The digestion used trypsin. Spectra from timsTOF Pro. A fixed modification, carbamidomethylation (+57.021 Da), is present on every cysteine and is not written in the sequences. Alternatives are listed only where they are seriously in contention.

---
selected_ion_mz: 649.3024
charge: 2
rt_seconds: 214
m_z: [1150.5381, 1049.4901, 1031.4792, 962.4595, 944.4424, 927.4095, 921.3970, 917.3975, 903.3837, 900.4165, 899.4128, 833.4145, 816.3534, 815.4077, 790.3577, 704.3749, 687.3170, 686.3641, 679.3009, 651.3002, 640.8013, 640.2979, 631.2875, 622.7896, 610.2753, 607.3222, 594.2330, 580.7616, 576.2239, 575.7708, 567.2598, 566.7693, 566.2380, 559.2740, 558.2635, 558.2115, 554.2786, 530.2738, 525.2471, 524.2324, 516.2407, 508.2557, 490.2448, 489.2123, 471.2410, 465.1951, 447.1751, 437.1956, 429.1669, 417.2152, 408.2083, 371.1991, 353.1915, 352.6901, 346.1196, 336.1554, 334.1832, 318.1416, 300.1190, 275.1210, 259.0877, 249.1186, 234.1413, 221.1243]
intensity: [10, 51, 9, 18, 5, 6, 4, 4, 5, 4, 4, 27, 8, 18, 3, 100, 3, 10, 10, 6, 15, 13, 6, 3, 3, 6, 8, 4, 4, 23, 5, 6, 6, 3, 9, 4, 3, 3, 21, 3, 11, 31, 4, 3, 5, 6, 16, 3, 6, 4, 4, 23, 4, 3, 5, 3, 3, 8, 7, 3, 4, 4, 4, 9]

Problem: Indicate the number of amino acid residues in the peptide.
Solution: It contains 11 residues.

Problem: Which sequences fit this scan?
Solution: FTSEEPVHHSK
Estimated confidence: 0.99
Other candidates: none close

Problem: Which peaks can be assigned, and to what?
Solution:
- 704.3749: y6
- 1049.4901: y9
- 508.2557: y4
- 833.4145: y7
- 575.7708: y10 2+
- 371.1991: y3
- 525.2471: y9 2+
- 962.4595: y8
- 815.4077: y7-H2O
- 447.1751: b4-H2O
- 640.8013: parent-H2O 2+ isotope
- 640.2979: parent-H2O 2+
- 516.2407: y9-H2O 2+
- 1150.5381: y10
- 686.3641: y6-H2O
- 1031.4792: y9-H2O
- 221.1243: a2
- 594.2330: b5
- 318.1416: b3-H2O
- 465.1951: b4
- 566.7693: y10-H2O 2+
- 927.4095: b8
- 607.3222: y5
- 566.2380: a5
- 944.4424: y8-H2O
- 471.2410: int(PVHH)
- 567.2598: y10-NH3 2+
- 346.1196: int(SEE)
- 353.1915: y3-H2O
- 576.2239: b5-H2O
- 408.2083: y7-H2O 2+
- 900.4165: a8 isotope
- 490.2448: y4-H2O
- 234.1413: y2
- 899.4128: a8
- 249.1186: b2
- 417.2152: y7 2+
- 259.0877: int(EE)
- 275.1210: int(HH)
- 352.6901: y6 2+
- 334.1832: int(PVH)
- 437.1956: a4
- 790.3577: b7
- 336.1554: b3

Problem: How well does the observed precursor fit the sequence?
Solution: Error in ppm: -15.1 (calculated m/z 649.3122).

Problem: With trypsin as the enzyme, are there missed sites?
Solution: No site was missed.

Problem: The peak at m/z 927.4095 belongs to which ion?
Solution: The peak at m/z 927.4095 belongs to b8, i.e. the first 8 residues (FTSEEPVH), charge 1+.